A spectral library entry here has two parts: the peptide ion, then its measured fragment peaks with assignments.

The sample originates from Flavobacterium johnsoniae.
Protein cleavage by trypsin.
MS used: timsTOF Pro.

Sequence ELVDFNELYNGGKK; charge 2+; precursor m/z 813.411
215.140(4.6) = a2; 243.134(4.0) = b2; 296.194(1.8); 310.172(2.0); 340.164(1.4); 439.216(1.6) = b4-H2O; 444.252(1.6); 448.258(1.9); 457.231(6.2) = b4; 491.217(1.8)
503.294(9.4) = y5; 516.267(1.5); 519.316(1.7); 520.200(1.6); 521.245(1.8); 561.230(1.6); 584.232(2.0); 585.300(1.8) = y10++; 586.284(3.2) = b5-H2O; 590.364(1.6)
604.301(4.0) = b5; 622.288(1.4); 649.322(1.8); 649.339(3.6); 654.372(1.6); 666.356(18.8) = y6; 672.267(1.6); 675.852(1.8); 681.863(1.5); 688.283(1.9)
701.317(4.5) = b6-NH3; 719.344(2.0); 740.881(1.7); 749.388(1.6); 752.308(1.4); 765.399(1.6); 767.830(3.4); 774.895(2.1); 779.422(2.4); 779.446(4.8) = y7
795.403(1.4); 804.400(4.4) = prec-H2O++; 805.403(5.1); 815.414(4.0); 829.371(2.4) = b7-H2O; 831.375(3.1); 831.417(1.4); 833.364(1.6); 833.403(2.5); 847.386(2.4) = b7
871.358(1.4); 891.460(1.4) = y8-NH3; 908.486(5.6) = y8; 925.426(1.6); 1006.497(1.6); 1022.528(7.3) = y9; 1126.562(3.1); 1154.575(1.8); 1156.577(1.8); 1169.589(9.3) = y10
1266.596(2.0); 1284.621(25.2) = y11; 1383.691(17.2) = y12; 1625.818(100.0) = prec
Certainty: confident

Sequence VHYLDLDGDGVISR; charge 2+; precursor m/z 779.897
195.558(1.5); 220.108(3.0); 237.132(3.3) = b2; 239.135(2.0); 294.175(2.0); 301.128(5.1); 329.119(1.6); 343.208(2.2); 358.203(1.9) = y3-NH3; 400.203(10.0) = b3
401.200(4.8); 449.205(1.7); 450.253(1.7); 513.274(5.8) = b4; 529.239(1.7) = HYLD internal; 531.324(7.0) = y5; 536.274(3.7); 538.757(2.1); 539.271(2.4); 579.278(1.5)
583.777(2.1) = b11-H2O++; 610.298(1.5) = b5-H2O; 611.296(2.3); 620.303(2.8); 628.307(7.1) = b5; 633.306(2.2); 643.332(1.7); 646.372(2.0); 661.830(1.4) = y12++; 662.327(3.6)
667.316(2.1); 670.839(3.0); 675.329(2.8); 698.838(3.1); 706.865(1.9); 730.368(2.4) = y13++; 730.851(2.4); 730.874(7.2); 741.393(4.9) = b6; 757.382(6.2)
766.398(2.8); 771.386(1.7) = prec-NH3++; 771.891(4.1); 776.412(1.7); 781.827(2.0); 818.397(9.1) = y8; 824.442(1.6); 856.406(2.8) = b7; 857.422(2.8); 913.435(3.6) = b8
931.492(9.5) = y9; 1009.411(1.8); 1036.547(2.2); 1046.510(7.9) = y10; 1159.586(3.4) = y11; 1160.618(2.2); 1161.610(3.6); 1170.562(1.9); 1184.567(3.0) = b11; 1250.537(1.7)
1322.664(6.5) = y12; 1323.651(2.4); 1324.666(11.1); 1558.787(100.0) = prec
Certainty: confident